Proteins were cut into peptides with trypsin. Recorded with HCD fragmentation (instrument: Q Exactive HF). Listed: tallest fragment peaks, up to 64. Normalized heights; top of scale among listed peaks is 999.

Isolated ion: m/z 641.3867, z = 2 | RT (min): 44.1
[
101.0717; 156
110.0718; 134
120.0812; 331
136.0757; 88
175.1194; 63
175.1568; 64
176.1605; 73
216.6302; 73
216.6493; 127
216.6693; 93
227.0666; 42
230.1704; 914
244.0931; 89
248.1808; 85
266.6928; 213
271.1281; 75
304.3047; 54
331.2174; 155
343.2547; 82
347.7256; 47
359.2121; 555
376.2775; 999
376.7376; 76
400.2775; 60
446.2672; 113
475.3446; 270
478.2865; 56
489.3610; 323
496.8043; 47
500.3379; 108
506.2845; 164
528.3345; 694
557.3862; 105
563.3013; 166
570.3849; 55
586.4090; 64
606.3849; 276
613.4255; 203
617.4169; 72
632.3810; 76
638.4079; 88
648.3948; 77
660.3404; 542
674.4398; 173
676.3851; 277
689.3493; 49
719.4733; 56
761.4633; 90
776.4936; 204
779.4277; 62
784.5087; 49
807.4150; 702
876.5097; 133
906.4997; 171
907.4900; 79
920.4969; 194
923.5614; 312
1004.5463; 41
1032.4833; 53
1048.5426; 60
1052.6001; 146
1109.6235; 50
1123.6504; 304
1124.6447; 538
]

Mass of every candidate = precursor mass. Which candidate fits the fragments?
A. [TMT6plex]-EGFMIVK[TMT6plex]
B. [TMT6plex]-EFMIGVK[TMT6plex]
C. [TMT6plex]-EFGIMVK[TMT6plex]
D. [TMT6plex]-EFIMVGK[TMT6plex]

C

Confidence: very strong, 99%
Marked peaks:
120.0812	immonium F
230.1704	tag ion
331.2174	a(1)
359.2121	b(1)
376.2775	y(1)
475.3446	y(2)
478.2865	a(2)
506.2845	b(2)
563.3013	b(3)
606.3849	y(3)
632.3810	precursor-H2O++
648.3948	a(4)
676.3851	b(4)
719.4733	y(4)
776.4936	y(5)
807.4150	b(5)
906.4997	b(6)
923.5614	y(6)